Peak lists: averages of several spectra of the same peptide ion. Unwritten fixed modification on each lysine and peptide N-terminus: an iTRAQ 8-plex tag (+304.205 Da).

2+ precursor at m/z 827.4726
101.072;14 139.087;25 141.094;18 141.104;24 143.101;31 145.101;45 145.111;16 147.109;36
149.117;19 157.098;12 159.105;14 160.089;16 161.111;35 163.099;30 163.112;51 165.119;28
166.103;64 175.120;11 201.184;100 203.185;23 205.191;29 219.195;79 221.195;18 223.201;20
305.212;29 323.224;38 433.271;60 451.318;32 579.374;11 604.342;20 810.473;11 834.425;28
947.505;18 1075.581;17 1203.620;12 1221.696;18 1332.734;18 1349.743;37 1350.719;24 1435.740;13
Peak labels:
101.072 immonium Q
305.212 whole tag
433.271 b1
451.318 y1
579.374 y2
604.342 b3
834.425 b5
947.505 b6
1075.581 b7
1203.620 b8
1221.696 y8
Match: QGNTELQQK [0.99]
Mods: only the fixed ones | Formula: C56[13C]14H120N20[15N]2O23 | Calculated mass: 1652.9307 Da | Share of listed intensity explained: 23% | Cleavages seen: 6 of 8 | Order taken from the database: G2-N3, T4-E5

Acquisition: The sample analysed here came from Escherichia coli. Fragmentation | HCD.